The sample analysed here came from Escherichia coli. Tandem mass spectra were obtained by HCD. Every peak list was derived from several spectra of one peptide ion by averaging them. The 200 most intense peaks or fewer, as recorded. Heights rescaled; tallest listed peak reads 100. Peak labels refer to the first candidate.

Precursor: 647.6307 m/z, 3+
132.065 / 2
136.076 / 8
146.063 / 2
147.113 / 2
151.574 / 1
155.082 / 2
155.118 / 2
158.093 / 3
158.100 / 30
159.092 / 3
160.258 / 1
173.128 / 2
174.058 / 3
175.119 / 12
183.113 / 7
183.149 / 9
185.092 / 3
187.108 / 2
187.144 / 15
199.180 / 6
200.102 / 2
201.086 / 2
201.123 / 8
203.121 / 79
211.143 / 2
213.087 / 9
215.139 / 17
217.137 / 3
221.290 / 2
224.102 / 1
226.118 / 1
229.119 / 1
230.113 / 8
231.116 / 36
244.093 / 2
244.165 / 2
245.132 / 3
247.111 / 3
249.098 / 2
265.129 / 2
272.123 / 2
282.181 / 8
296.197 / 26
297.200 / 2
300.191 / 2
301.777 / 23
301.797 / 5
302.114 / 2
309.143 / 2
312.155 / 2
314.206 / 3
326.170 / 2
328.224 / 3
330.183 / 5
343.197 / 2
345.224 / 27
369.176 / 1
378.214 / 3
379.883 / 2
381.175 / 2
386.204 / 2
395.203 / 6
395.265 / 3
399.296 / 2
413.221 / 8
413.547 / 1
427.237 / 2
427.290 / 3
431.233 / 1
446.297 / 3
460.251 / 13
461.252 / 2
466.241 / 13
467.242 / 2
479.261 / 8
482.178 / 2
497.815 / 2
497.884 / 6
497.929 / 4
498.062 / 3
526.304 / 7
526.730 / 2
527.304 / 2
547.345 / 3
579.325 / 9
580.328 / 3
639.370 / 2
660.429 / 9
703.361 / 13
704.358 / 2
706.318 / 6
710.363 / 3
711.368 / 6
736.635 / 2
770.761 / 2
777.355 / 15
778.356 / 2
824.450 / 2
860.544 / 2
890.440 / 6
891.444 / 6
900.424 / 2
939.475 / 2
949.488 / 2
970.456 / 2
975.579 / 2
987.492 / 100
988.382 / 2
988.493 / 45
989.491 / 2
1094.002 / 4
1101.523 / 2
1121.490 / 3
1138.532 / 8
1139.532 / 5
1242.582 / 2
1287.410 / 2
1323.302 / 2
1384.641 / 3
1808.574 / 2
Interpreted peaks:
175.119 → y1
345.224 → y3
460.251 → y4
706.318 → y6
777.355 → y7
890.440 → y8
987.492 → y9
231.116 → b2
330.183 → b3
158.093 → y1-NH3
970.456 → y9-NH3
413.221 → b4-H3PO4
526.304 → b5-H3PO4
203.121 → a2
183.149 → int. PI-CO
211.143 → int. PI
282.181 → int. PIA
461.252 → y4 isotope
527.304 → b5-H3PO4 isotope
778.356 → y7 isotope
891.444 → y8 isotope
988.493 → y9 isotope
989.491 → y9 2nd isotope
Rank 1: MVVT[Phospho]LIH[Phospho]PIAMDDGLR, probability 99%
PTMs: phosphorylation on T4 and phosphorylation on H7; Molecular formula: C78H135N21O28P2S2